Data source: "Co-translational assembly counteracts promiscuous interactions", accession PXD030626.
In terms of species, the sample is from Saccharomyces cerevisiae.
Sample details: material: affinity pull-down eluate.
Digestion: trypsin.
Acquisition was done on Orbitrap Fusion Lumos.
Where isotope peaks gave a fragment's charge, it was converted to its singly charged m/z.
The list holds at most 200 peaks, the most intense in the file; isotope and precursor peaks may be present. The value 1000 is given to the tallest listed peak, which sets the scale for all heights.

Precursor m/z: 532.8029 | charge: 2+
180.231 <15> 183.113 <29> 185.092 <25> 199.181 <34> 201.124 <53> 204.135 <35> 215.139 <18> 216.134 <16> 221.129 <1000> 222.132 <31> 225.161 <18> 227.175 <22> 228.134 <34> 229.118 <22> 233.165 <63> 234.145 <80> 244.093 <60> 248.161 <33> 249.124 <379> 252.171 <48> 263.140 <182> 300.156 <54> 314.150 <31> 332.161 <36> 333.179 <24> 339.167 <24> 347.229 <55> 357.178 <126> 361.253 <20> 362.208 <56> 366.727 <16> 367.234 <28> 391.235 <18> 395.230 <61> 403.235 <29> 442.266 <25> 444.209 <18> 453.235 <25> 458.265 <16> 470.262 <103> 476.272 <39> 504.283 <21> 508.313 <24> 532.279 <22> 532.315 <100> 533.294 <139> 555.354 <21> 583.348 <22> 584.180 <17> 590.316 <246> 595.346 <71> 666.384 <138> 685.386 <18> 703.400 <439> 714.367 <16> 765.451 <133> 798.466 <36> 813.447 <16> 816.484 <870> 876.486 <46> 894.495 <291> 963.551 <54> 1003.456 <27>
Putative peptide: TFLINELSK, secure
Modifications: none; Calculated mass: 1063.5914 Da; Mass error: -0.1 ppm; Backbone bonds with an ion: 7 of 8; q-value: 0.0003; Protein match: Midasin (MDN1, Q12019); Species: Saccharomyces cerevisiae; Precursor neutral mass: 1063.591 Da
Interpreted peaks: y2 (234.145), y3 (347.229), y4 (476.272), y5 (590.316), y6 (703.400), y7 (816.484), y8 (963.551), b2 (249.124), b3 (362.208), y2-H2O (216.134), y4-H2O (458.265), y6-H2O (685.386), y7-H2O (798.466), b7-H2O (813.447), a2 (221.129), int(LS-H2O) (183.113), int(LI-CO) (199.181), int(LS) (201.124), int(LI) (227.175), int(IN) (228.134), int(NE) (244.093), int(INE-H2O) (339.167), int(INE) (357.178), int(NELS) (444.209), int(LINE) (470.262), a2 13C (222.132)